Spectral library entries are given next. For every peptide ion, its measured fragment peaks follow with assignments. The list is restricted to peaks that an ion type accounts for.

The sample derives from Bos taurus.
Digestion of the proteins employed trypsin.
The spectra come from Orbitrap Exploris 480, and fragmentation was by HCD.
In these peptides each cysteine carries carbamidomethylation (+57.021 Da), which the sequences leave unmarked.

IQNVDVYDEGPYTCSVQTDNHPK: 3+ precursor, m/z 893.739
	{110.071, 14} [imm(H)]
	{129.102, 22} [y1-H2O]
	{136.076, 35} [imm(Y)]
	{186.123, 20} [internal-NV-CO]
	{187.108, 20} [internal-SV]
	{214.119, 24} [internal-NV]
	{225.123, 32} [b2-NH3]
	{242.150, 100} [b2]
	{243.109, 20} [internal-QN]
	{244.166, 50} [y2]
	{329.146, 42} [internal-NVD]
	{339.166, 17} [b3-NH3]
	{356.193, 50} [b3]
	{428.215, 17} [internal-NVDV]
	{495.267, 22} [y4]
	{570.290, 16} [b5]
	{610.295, 15} [y5]
	{711.343, 37} [y6]
	{773.851, 18} [y13(2+)]
	{822.379, 19} [y7-NH3]
	{839.401, 52} [y7]
	{938.468, 24} [y8]
	{1025.504, 42} [y9]
	{1185.531, 47} [y10]
	{1286.580, 41} [y11]
	{1546.697, 25} [y13]
	{1603.710, 24} [y14]
	{1604.720, 28} [y14+i]
How sure: very high